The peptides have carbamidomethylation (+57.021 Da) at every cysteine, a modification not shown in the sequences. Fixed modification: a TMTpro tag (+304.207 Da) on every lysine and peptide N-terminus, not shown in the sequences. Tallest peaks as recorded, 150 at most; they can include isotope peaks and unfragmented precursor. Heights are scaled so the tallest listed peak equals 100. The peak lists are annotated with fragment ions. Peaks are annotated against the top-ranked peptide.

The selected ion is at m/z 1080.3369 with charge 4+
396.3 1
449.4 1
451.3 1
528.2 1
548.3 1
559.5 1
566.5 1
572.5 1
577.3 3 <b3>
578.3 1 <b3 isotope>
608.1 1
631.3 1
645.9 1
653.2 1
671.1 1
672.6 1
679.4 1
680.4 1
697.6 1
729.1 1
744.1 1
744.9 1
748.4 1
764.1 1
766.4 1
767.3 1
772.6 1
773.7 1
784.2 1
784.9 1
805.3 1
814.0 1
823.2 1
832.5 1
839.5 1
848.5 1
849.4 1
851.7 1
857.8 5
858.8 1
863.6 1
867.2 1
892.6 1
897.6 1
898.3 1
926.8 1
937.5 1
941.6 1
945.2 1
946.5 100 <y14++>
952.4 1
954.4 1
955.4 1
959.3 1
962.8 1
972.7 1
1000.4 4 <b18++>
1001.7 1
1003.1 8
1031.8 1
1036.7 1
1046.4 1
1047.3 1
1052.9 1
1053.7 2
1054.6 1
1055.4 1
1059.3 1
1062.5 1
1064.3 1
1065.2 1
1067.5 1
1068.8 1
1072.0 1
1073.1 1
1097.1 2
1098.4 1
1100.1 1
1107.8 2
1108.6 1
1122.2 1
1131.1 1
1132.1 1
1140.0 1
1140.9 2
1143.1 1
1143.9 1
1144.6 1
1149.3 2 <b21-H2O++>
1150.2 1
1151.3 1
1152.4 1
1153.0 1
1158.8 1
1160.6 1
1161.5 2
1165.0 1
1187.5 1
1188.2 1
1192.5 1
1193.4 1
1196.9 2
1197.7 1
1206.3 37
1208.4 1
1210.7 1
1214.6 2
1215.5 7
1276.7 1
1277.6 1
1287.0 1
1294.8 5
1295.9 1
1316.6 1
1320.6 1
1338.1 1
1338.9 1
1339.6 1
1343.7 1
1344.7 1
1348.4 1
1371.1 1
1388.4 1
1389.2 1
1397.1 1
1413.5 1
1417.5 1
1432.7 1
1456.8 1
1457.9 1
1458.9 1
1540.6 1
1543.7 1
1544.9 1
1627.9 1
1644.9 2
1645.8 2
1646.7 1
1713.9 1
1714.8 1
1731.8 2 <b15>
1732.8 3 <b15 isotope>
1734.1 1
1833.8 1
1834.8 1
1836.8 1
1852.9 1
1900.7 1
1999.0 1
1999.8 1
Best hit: GSQPPSTLAAELSTSPAVQSTLPPPLPVATQHICEK
Estimated probability: 0.90
Lower-ranked matches: -
Molecular formula: C178[13C]14H315N45[15N]4O60S
Mass error: +0.2 ppm
Intensity explained: 45%
Cleavages seen: 4 of 35
Protein: E3 ubiquitin-protein ligase RNF25 (RNF25, Q96BH1)
Location: 283-318
Observed mass: 4317.318 Da

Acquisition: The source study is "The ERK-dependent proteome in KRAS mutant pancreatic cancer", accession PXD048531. Sample source (organism): Homo sapiens. Proteolysis: trypsin. The measurements used Orbitrap Fusion Lumos as the mass spectrometer and CID for fragmentation. Fragment tolerance: 0.5 m/z.